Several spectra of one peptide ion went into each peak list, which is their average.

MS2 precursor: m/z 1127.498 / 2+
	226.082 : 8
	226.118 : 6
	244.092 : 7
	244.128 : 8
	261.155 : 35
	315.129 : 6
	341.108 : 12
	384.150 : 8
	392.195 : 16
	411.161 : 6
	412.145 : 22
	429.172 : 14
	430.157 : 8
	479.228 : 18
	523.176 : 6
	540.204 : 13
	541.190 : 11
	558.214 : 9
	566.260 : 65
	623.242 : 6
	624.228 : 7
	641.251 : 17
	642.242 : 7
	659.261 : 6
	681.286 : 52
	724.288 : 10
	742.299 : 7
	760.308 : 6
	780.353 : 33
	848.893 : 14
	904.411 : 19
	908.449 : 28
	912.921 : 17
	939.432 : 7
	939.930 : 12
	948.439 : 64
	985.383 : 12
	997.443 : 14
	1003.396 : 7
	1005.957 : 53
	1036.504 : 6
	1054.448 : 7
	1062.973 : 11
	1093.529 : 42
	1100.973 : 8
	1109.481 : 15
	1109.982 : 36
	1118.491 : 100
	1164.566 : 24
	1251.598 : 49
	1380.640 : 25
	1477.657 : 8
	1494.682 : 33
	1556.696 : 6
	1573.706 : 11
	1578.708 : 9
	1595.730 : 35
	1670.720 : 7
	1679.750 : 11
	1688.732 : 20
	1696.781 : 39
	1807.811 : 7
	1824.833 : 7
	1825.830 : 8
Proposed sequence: ENN(+0.98)AQTTNESAGQKVDSSMNK
Posterior probability: 98%
PTMs: deamidation on N3
Formula: C87H144N28O40S
Monoisotopic mass: 2252.9815 Da
Bonds covered: 20 of 20
From protein: Osmotically-inducible protein Y (osmY, P0AFH8)
Position in protein: 29-49
Organism: Escherichia coli
Identified fragments: 226.082 [b2-H2O], 244.092 [b2], 244.128 [y2-NH3], 261.155 [y2], 315.129 [internal N(+0.98)AQ], 341.108 [b3-H2O], 392.195 [y3], 412.145 [b4-H2O], 429.172 [internal NN(+0.98)AQ], 430.157 [b4], 479.228 [y4], 540.204 [b5-H2O], 541.190 [b5-NH3], 558.214 [b5], 566.260 [y5], 641.251 [b6-H2O], 642.242 [b6-NH3], 659.261 [b6], 681.286 [y6], 742.299 [b7-H2O], 760.308 [b7], 780.353 [y7], 848.893 [y16++], 904.411 [y17-NH3++], 908.449 [y8], 912.921 [y17++], 939.432 [y18-H2O++], 939.930 [y18-NH3++], 948.439 [y18++], 985.383 [b9-H2O], 1003.396 [b9], 1005.957 [y19++], 1036.504 [y9], 1054.448 [b20++], 1062.973 [y20++], 1093.529 [y10], 1118.491 [parent-H2O++], 1164.566 [y11], 1251.598 [y12], 1380.640 [y13], 1477.657 [y14-NH3], 1494.682 [y14], 1573.706 [b15], 1578.708 [y15-NH3], 1595.730 [y15], 1670.720 [b16-H2O], 1679.750 [y16-NH3], 1688.732 [b16], 1696.781 [y16], 1807.811 [y17-NH3], 1824.833 [y17], 1825.830 [y17 isotope]

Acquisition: Material from Escherichia coli was analysed. Fragmentation = HCD.